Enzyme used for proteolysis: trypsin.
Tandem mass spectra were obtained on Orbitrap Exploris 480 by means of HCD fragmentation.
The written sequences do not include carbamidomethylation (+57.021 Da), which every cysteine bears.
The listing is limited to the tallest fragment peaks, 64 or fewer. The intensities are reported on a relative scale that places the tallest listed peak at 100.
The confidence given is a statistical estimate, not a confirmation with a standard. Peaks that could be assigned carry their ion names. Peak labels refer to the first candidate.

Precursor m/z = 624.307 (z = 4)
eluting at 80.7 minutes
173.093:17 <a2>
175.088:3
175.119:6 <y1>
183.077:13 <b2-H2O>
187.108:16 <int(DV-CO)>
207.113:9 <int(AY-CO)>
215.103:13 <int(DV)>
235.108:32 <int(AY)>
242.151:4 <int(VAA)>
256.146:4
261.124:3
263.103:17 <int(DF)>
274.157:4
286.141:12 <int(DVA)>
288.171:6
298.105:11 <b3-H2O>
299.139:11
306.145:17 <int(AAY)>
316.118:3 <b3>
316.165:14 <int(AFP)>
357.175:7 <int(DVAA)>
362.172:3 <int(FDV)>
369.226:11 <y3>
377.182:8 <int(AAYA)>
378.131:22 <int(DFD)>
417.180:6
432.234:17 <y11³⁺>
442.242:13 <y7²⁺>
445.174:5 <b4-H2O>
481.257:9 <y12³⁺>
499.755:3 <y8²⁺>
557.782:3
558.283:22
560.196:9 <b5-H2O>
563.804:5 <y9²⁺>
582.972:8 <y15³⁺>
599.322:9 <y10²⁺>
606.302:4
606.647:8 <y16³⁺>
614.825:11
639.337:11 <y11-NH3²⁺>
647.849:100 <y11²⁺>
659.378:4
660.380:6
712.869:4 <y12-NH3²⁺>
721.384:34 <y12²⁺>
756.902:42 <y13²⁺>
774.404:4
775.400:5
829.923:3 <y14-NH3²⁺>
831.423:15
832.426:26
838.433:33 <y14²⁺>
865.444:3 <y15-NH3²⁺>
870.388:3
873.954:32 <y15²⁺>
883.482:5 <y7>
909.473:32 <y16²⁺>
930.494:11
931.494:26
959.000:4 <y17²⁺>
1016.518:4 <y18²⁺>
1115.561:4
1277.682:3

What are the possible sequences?
1. EADFDVAAYAFPAKDEQTRPPR: 99%

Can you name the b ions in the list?
b3.